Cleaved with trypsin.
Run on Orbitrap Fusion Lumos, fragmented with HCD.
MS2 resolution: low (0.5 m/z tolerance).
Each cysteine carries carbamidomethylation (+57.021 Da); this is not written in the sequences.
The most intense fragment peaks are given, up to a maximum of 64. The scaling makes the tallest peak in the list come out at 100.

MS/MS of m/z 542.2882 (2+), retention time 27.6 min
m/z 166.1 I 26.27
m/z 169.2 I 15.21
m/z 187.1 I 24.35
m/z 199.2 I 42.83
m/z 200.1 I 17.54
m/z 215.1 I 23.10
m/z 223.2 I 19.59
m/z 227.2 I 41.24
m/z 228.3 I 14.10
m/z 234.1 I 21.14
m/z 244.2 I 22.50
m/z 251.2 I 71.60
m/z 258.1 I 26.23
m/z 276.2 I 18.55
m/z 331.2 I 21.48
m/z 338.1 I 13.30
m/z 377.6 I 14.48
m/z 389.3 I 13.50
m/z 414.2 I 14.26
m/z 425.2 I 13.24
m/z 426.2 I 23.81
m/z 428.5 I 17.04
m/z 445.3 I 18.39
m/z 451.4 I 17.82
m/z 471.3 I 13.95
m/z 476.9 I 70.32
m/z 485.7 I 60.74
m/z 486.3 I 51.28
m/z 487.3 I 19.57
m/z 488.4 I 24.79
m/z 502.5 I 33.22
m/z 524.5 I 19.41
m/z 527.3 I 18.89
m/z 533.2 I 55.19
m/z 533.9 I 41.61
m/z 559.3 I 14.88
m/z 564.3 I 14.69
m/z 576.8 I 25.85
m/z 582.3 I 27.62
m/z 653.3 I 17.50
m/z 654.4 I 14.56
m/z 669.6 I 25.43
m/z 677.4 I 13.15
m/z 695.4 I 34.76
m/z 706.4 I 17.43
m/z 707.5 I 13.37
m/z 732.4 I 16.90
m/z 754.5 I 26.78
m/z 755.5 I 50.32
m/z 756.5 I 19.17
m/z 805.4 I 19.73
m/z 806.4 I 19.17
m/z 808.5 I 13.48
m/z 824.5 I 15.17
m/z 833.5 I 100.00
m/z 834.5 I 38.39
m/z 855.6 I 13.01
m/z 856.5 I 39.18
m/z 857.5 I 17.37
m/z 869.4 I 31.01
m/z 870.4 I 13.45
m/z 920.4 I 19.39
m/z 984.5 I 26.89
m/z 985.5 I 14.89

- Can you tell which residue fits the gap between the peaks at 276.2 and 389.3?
  Spacing 113.1 -> leucine or isoleucine (L/I), residue mass 113.1.

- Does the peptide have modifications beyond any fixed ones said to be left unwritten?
  No, none to report.

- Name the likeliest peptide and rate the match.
  LHTDDLLEK
Chance of being right: 99%

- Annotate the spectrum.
  y2 276.2, y3 389.3, y4 502.5, y6 732.4, y7 833.5, y8++ 485.7, b2 251.2, b5 582.3, b6 695.4, b7 808.5, b5-H2O 564.3, b6-H2O 677.4, a2 223.2, precursor-H2O++ 533.2, y7 iso1 834.5

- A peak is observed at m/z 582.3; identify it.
  That peak, m/z 582.3, is b5: the first 5 residues (LHTDD), charge 1+.

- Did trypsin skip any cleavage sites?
  None present.

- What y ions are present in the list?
  y2, y3, y4, y6, y7 and y8.

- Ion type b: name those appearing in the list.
  b2, b5, b6 and b7.